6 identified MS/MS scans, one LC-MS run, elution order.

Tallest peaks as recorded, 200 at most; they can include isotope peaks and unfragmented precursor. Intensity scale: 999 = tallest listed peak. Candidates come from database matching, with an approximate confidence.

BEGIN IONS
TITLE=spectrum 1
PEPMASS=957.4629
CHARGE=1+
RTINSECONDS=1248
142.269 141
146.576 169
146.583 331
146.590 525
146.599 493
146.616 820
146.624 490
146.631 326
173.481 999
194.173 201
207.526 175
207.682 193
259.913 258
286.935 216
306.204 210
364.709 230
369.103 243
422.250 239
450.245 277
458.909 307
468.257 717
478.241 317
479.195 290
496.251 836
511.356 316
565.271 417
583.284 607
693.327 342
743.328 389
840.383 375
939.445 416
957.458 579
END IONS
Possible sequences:
1. TLSGHSQEV, probability 98%
Modifications: none
Calculated monoisotopic mass: 956.4563 Da
Mass error: -0.7 ppm
Protein: Cell division cycle protein 20 homolog (CDC20, Q12834)
Observed mass: 956.456 Da
Assigned peaks: 468.257 = a5; 478.241 = b5-H2O; 496.251 = b5; 565.271 = b6-H2O; 583.284 = b6; 693.327 = b7-H2O; 743.328 = y7; 840.383 = b8; 939.445 = parent-H2O; 957.458 = parent

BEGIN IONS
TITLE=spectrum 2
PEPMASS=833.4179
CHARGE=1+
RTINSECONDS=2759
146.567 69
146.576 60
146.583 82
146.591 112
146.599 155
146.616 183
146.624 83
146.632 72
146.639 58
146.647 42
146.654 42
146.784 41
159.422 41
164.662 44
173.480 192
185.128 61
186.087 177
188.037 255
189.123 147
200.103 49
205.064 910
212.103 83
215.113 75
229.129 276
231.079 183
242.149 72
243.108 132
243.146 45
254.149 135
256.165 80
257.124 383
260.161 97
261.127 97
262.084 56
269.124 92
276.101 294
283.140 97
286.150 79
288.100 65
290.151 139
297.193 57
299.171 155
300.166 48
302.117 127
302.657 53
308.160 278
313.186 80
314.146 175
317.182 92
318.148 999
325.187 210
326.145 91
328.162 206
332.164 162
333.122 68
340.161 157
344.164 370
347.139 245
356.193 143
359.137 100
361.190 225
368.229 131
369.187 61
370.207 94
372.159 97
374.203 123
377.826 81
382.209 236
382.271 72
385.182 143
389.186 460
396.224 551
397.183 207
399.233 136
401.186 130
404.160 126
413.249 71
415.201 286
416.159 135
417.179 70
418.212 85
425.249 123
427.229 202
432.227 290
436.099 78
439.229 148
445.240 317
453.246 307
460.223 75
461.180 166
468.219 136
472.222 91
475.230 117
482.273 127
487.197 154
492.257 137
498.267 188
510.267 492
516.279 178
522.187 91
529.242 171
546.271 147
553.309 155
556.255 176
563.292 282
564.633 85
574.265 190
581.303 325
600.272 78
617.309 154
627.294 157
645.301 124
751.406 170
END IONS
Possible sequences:
1. GM(+15.99)LAAGGAGL, probability 99%
Modifications: oxidation on M2
Calculated monoisotopic mass: 832.4113 Da
Mass error: -0.8 ppm
Protein: Cytochrome c1, heme protein, mitochondrial (CYC1, P08574)
Observed mass: 832.411 Da
Assigned peaks: 186.087 = int AGG; 189.123 = y2; 200.103 = int AAG; 205.064 = b2; 242.149 = y3-H2O; 243.108 = int GGAG; 254.149 = b3-CH4SO; 256.165 = int LAA; 257.124 = int AAGG; 260.161 = y3; 290.151 = a3; 299.171 = y4-H2O; 313.186 = int LAAG; 317.182 = y4; 318.148 = b3; 325.187 = b4-CH4SO; 332.164 = int M(+15.99)LA; 361.190 = a4; 374.203 = y5; 389.186 = b4; 396.224 = b5-CH4SO; 432.227 = a5; 445.240 = y6; 453.246 = b6-CH4SO; 460.223 = b5; 510.267 = b7-CH4SO; 516.279 = y7; 546.271 = a7; 556.255 = b7-H2O; 574.265 = b7; 581.303 = b8-CH4SO; 617.309 = a8; 627.294 = b8-H2O; 645.301 = b8

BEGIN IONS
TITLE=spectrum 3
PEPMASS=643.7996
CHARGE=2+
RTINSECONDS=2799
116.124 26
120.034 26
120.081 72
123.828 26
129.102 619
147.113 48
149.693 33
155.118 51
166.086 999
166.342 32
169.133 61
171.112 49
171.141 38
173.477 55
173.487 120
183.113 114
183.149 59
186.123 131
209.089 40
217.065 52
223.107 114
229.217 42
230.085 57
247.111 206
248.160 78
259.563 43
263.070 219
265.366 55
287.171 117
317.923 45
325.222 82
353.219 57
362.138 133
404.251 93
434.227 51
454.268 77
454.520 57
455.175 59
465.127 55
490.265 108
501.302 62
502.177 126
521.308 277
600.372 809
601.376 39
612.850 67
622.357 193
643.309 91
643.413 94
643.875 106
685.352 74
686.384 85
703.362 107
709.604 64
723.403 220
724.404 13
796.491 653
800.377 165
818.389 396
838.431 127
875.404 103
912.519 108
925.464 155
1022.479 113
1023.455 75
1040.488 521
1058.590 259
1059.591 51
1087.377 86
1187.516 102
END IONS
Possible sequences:
1. VM(+15.99)DSDTTGKLGF, probability 99%
Modifications: oxidation on M2
Calculated monoisotopic mass: 1285.5860 Da
Mass error: -1.1 ppm
Observed mass: 1285.585 Da
Assigned peaks: 120.081 = imm. F; 166.086 = y1; 183.113 = b2-CH4SO; 223.107 = y2; 247.111 = b2; 287.171 = int TGK; 362.138 = b3; 465.127 = int M(+15.99)DSD; 521.308 = y5; 622.357 = y6; 723.403 = y7; 724.404 = y7 isotope; 838.431 = y8; 925.464 = y9; 1022.479 = y10-H2O; 1023.455 = y10-NH3; 1040.488 = y10; 1187.516 = y11

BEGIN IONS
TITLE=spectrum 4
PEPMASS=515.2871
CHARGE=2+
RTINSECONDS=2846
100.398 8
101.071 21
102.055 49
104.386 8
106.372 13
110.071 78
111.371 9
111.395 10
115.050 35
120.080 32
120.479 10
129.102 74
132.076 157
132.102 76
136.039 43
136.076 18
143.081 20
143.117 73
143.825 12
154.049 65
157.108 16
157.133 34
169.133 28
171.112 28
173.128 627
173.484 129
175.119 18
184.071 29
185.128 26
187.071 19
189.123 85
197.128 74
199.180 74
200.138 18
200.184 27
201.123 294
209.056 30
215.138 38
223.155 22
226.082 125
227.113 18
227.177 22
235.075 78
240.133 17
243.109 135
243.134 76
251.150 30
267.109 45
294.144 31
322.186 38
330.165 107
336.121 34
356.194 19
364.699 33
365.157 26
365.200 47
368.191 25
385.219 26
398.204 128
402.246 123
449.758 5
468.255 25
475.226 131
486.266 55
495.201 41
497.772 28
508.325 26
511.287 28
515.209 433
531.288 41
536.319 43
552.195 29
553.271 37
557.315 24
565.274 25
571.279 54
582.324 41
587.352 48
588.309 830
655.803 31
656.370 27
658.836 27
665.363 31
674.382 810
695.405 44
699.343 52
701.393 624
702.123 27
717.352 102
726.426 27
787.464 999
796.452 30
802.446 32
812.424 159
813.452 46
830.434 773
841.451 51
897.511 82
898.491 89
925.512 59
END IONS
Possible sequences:
1. NQISRIEGL, probability 98%
Modifications: none
Calculated monoisotopic mass: 1028.5615 Da
Mass error: -1.8 ppm
Protein: Leucine-rich repeat and coiled-coil domain-containing protein 1 (LRRCC1, Q9C099)
Observed mass: 1028.560 Da
Assigned peaks: 101.071 = imm. Q; 102.055 = imm. E; 132.102 = y1; 171.112 = y2-H2O; 189.123 = y2; 226.082 = b2-NH3; 243.109 = b2; 356.194 = b3; 486.266 = int SRIE; 587.352 = y5; 656.370 = y6-H2O; 674.382 = y6; 787.464 = y7; 813.452 = a7; 841.451 = b7; 897.511 = y8-H2O

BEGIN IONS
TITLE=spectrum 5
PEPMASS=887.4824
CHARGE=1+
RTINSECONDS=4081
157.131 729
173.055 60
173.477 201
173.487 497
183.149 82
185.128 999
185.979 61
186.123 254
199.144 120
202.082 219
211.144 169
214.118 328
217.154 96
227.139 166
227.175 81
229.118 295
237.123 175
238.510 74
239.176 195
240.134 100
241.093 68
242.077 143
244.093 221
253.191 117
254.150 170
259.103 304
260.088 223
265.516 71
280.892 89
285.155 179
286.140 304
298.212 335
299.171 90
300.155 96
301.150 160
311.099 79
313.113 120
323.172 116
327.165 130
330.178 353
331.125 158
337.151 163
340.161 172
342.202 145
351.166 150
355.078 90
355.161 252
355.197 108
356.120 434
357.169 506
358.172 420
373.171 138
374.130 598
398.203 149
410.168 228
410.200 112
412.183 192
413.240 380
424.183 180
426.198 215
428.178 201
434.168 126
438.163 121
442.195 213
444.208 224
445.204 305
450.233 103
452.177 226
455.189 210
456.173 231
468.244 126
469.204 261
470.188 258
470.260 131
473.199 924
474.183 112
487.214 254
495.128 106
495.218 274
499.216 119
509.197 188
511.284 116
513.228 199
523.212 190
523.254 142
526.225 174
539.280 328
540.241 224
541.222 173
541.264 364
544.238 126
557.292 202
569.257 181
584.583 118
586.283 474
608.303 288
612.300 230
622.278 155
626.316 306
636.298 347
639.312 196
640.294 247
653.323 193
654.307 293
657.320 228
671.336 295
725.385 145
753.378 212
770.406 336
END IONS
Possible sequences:
1. ALLDGSNVV, probability 99%
Modifications: none
Calculated monoisotopic mass: 886.4760 Da
Mass error: -1.0 ppm
Protein: Prefoldin subunit 6 (PFDN6, O15212)
Observed mass: 886.475 Da
Assigned peaks: 157.131 = a2; 185.128 = b2; 199.144 = y2-H2O; 217.154 = y2; 298.212 = b3; 413.240 = b4; 470.260 = b5; 539.280 = b6-H2O; 557.292 = b6; 653.323 = b7-H2O; 654.307 = b7-NH3; 671.336 = b7; 753.378 = b8-NH3; 770.406 = b8

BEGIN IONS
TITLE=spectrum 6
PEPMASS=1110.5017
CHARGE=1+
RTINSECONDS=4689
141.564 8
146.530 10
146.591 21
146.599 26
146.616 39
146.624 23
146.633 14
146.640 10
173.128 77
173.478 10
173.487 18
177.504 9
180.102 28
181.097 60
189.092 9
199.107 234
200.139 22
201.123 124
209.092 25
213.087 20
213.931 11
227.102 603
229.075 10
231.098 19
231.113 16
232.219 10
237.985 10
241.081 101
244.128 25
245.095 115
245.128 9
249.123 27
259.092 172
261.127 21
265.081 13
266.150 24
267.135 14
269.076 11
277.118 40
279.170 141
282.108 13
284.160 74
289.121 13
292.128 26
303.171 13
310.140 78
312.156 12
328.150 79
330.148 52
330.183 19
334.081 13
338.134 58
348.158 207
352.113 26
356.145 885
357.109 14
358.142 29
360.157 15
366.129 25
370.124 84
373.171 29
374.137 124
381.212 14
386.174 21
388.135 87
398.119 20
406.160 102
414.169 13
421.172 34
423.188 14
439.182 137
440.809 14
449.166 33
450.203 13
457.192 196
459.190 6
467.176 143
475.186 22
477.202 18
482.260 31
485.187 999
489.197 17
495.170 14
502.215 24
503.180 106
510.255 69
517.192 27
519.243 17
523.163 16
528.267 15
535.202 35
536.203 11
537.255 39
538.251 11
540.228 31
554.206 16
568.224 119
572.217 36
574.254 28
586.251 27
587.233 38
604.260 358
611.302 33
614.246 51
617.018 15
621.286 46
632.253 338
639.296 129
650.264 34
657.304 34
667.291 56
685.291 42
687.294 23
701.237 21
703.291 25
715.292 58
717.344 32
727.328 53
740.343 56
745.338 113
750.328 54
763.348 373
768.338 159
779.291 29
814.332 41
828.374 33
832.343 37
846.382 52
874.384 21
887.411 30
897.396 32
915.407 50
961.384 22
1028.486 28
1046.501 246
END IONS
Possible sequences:
1. SLM(+15.99)PEEEFL, probability 90%
Modifications: oxidation on M3
Calculated monoisotopic mass: 1109.4951 Da
Mass error: -0.6 ppm
Protein: Splicing factor 3A subunit 1 (SF3A1, Q15459)
Observed mass: 1109.494 Da
Assigned peaks: 173.128 = a2; 201.123 = b2; 279.170 = y2; 284.160 = b3-CH4SO; 348.158 = b3; 381.212 = b4-CH4SO; 510.255 = b5-CH4SO; 519.243 = y4-H2O; 537.255 = y4; 574.254 = b5; 639.296 = b6-CH4SO; 685.291 = b6-H2O; 703.291 = b6; 745.338 = y6-H2O; 763.348 = y6; 768.338 = b7-CH4SO; 814.332 = b7-H2O; 832.343 = b7; 846.382 = y7-CH4SO; 915.407 = b8-CH4SO; 1046.501 = parent-CH4SO

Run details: The sample analysed here came from Homo sapiens. Sample conditions: run type: fraction series; strain: SK-N-MC expressing HLA-A*02:01; material: cells; health: Ewing sarcoma; treatment: untreated; extract: HLA class I peptides (bb7.2 immunoprecipitation); fraction: 8. Digestion protocol: none (no protease). Measurements were performed with Orbitrap Fusion as the instrument.